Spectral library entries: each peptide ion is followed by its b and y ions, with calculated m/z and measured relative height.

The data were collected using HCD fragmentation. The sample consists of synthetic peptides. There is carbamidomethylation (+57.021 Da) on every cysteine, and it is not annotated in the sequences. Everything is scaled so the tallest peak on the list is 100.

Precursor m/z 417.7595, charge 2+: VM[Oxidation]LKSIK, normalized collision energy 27
147.113 38 y1
247.111 29 b2
260.197 5 y2
294.708 3 y5++
347.229 20 y3
360.195 10 b3
368.225 72 y6++
475.324 18 y4
488.290 4 b4
575.322 9 b5
588.408 100 y5
688.406 13 b6
735.443 37 y6

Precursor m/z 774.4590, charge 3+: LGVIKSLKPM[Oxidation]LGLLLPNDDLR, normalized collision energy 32
171.113 11 b2
175.119 13 y1
270.181 42 b3
288.203 52 y2
365.180 13 y6++
383.265 7 b4
403.230 9 y3
421.722 1 y7++
511.360 3 b5
518.257 2 y4
542.333 2 b10++
598.392 7 b6
598.875 3 b11++
627.386 5 b12++
632.300 4 y5
683.928 6 b13++
711.476 7 b7
729.353 100 y6
740.470 7 b14++
741.903 9 y13++
797.012 4 b15++
805.950 4 y14++
839.571 6 b8
842.437 35 y7
862.492 2 y15++
906.008 11 y16++
955.521 31 y8
970.056 13 y17++
1017.587 1 b19++
1026.598 5 y18++
1068.605 9 y9
1083.659 2 b10
1104.643 2 y20++
1125.626 17 y10
1196.744 1 b11
1238.710 8 y11
1479.933 1 b14
1482.798 8 y13
1593.017 1 b15

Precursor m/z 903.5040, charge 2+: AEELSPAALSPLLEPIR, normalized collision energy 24
175.119 2 y1
201.087 12 b2
330.130 25 b3
385.256 17 y3
443.214 16 b4
514.298 11 y4
530.246 43 b5
638.885 42 y12++
682.401 16 y13++
698.336 5 b7
738.943 2 y14++
769.373 15 b8
803.464 2 y15++
837.519 30 y7
882.457 15 b9
924.551 41 y8
969.489 8 b10
1037.635 22 y9
1108.672 12 y10
1179.710 5 y11
1276.762 100 y12
1292.710 2 b13
1363.794 23 y13
1421.752 3 b14
1476.878 3 y14

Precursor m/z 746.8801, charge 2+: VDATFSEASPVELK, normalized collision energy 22
147.113 10 y1
215.103 22 b2
260.197 16 y2
286.140 25 b3
387.187 33 b4
389.239 12 y3
534.256 27 b5
553.790 6 y10++
585.361 37 y5
604.314 9 y11++
621.288 6 b6
639.832 16 y12++
672.393 47 y6
697.346 3 y13++
743.430 50 y7
750.330 10 b7
821.368 12 b8
872.472 32 y8
908.400 8 b9
959.504 100 y9
1104.521 3 b11
1106.573 56 y10
1207.620 19 y11
1233.563 4 b12
1278.658 8 y12
1346.647 3 b13
1393.685 3 y13

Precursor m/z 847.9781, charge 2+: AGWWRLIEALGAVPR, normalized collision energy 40
129.066 3 b2
175.119 64 y1
272.172 93 y2
315.145 45 b3
371.240 12 y3
442.277 7 y4
499.299 30 y5
501.224 8 b4
506.772 18 b8++
542.290 19 b9++
597.870 12 y11++
598.832 4 b10++
612.383 21 y6
627.343 8 b11++
657.326 32 b5
683.420 75 y7
690.909 11 y12++
770.410 10 b6
783.949 5 y13++
812.462 81 y8
883.494 12 b7
925.547 82 y9
1012.536 45 b8
1038.631 100 y10
1083.573 42 b9
1196.657 8 b10
1253.679 32 b11
1324.716 59 b12
1423.784 22 b13
1520.837 4 b14

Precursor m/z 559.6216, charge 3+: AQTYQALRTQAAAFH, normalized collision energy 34
156.077 100 y1
200.103 33 b2
301.151 7 b3
303.145 23 y2
374.182 7 y3
445.219 3 y4
451.236 3 y8++
464.214 2 b4
507.778 5 y9++
516.257 3 y5
517.275 3 b9++
543.296 13 y10++
607.325 15 y11++
688.857 11 y12++
739.381 21 y13++
745.363 2 y7
901.464 1 y8
1014.548 2 y9
1033.542 1 b9
1085.585 2 y10
1213.644 2 y11

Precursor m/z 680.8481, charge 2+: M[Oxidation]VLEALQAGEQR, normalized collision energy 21
175.119 4 y1
247.111 58 b2
303.178 12 y2
360.195 65 b3
432.220 15 y3
489.238 88 b4
557.796 12 y10++
560.275 100 b5
673.359 38 b6
688.337 73 y6
801.417 85 b7
872.455 100 b8
929.476 8 b9
1001.501 85 y9
1058.519 8 b10
1114.585 73 y10

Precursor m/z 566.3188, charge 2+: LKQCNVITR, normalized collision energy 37
175.119 17 y1
242.186 14 b2
276.167 12 y2
370.245 10 b3
389.251 13 y3
488.319 6 y4
509.777 24 y8++
602.362 15 y5
743.387 1 b6
762.393 53 y6
890.451 100 y7
1018.546 5 y8

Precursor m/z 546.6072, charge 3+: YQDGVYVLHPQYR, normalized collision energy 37
175.119 9 y1
282.150 4 y4++
292.129 9 b2
338.182 4 y2
350.680 14 y5++
456.756 4 y7++
466.241 4 y3
538.288 11 y8++
563.294 100 y4
587.822 1 y9++
616.333 2 y10++
673.846 2 y11++
700.353 46 y5
813.437 38 y6
912.505 20 y7
1075.568 16 y8

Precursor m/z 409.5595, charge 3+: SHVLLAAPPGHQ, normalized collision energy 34
147.076 15 y1
219.608 4 y4++
225.098 73 b2
268.135 46 y5++
284.135 33 y2
324.167 100 b3
339.172 2 y7++
341.157 15 y3
437.251 65 b4
438.210 80 y4
535.262 82 y5
550.335 36 b5
606.299 2 y6
621.372 29 b6
692.409 4 b7

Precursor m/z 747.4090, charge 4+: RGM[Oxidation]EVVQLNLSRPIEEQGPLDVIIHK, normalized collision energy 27
147.113 21 y1
242.150 7 y6+++
284.172 29 y2
295.142 29 b5++
344.676 36 b6++
397.256 14 y3
408.705 29 b7++
465.247 29 b8++
467.790 86 y8++
496.300 71 y9++
510.340 14 y4
522.269 14 b9++
578.811 29 b10++
589.276 57 b5
609.408 21 y5
685.021 29 b18+++
688.345 57 b6
700.377 43 b12++
724.435 57 y6
805.446 21 b14++
816.403 71 b7
837.519 14 y7
869.967 50 b15++
916.007 43 y16++
929.487 21 b8
934.488 64 b16++
947.508 14 b25+++
972.549 29 y17++
991.594 64 y9
998.518 79 b17++
1027.028 100 b18++
1029.571 71 y18++
1043.530 7 b9
1086.113 29 y19++
1150.142 14 y20++

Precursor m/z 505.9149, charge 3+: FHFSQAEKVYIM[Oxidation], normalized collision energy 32
166.053 100 y1
279.137 51 y2
285.135 59 b2
432.203 20 b3
488.238 6 b8++
519.235 6 b4
537.772 13 b9++
619.304 3 b10++
647.294 10 b5
669.364 6 y5
718.331 10 b6
798.407 7 y6
847.373 21 b7
869.444 4 y7
975.468 6 b8
1074.537 4 b9

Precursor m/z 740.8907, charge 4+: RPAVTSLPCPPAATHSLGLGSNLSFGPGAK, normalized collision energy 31
147.113 3 y1
218.150 1 y2
254.161 1 b2
306.677 2 b6++
363.219 3 b7++
372.224 13 y4
411.745 4 b8++
424.267 4 b4
429.246 18 y5
491.761 2 b9++
525.314 2 b5
540.287 1 b10++
576.314 15 y6
602.820 4 y13++
612.346 29 b6
660.350 7 y21+++
663.346 27 y7
725.430 100 b7
746.044 3 y23+++
771.407 3 y16++
776.430 8 y8
822.420 4 b16++
846.432 1 y26+++
857.450 3 y18++
879.455 3 y27+++
890.473 5 y9
892.968 2 y19++
907.473 5 b18++
935.485 2 y29+++
941.495 16 y20++
964.015 1 b19++
977.505 5 y10
982.514 29 b9
990.021 70 y21++
992.525 2 b20++
1034.526 13 y11
1070.036 5 y22++
1093.063 5 b22++
1118.563 7 y23++
1147.611 2 y12
1149.605 2 b23++
1204.632 12 y13
1317.716 4 y14
1404.748 4 y15
1541.807 2 y16

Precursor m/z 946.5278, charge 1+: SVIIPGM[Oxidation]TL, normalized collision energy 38
132.102 2 y1
187.108 100 b2
233.150 17 y2
300.192 55 b3
380.185 12 y3
437.206 3 y4
534.259 62 y5
647.343 4 y6